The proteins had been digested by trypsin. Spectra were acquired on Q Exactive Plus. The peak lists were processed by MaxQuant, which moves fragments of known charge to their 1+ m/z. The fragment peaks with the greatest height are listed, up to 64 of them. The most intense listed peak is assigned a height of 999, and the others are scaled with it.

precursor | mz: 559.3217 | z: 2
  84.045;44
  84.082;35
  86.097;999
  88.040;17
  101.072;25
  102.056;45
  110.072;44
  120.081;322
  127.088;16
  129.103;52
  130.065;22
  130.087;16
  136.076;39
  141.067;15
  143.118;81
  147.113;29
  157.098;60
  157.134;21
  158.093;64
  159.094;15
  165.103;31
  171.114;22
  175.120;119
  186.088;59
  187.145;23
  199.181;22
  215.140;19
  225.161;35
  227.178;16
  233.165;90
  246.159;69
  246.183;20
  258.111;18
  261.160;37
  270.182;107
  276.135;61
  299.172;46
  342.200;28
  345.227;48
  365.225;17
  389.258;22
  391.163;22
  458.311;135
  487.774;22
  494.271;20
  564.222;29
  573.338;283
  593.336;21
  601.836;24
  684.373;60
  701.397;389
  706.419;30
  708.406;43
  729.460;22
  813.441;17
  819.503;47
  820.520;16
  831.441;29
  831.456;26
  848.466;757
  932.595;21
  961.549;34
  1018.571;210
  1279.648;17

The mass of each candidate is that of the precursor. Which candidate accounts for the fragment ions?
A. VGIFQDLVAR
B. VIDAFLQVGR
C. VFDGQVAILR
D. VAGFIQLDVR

VGIFQDLVAR, choice A. Matched b and y ions per candidate: 11 for A, 2 for B, 2 for C and 3 for D.

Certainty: 0.99
Fragment matches:
m/z 86.097: Imm-L/I
m/z 848.466: y7
m/z 701.397: y6
m/z 120.081: Imm-F
m/z 573.338: y5
m/z 1018.571: y9
m/z 458.311: y4
m/z 175.120: y1
m/z 270.182: b3
m/z 233.165: int. IF-CO
m/z 143.118: int. GI-CO
m/z 246.159: y2
m/z 158.093: y1-NH3
m/z 276.135: int. FQ
m/z 684.373: y6-NH3
m/z 157.098: b2
m/z 129.103: a2
m/z 345.227: y3
m/z 84.045: Imm-Q-NH3
m/z 261.160: int. IF
m/z 961.549: y8
m/z 831.441: y7-NH3
m/z 342.200: y6-H2O++
m/z 101.072: Imm-Q
m/z 391.163: int. FQD
m/z 171.114: int. GI
m/z 88.040: Imm-D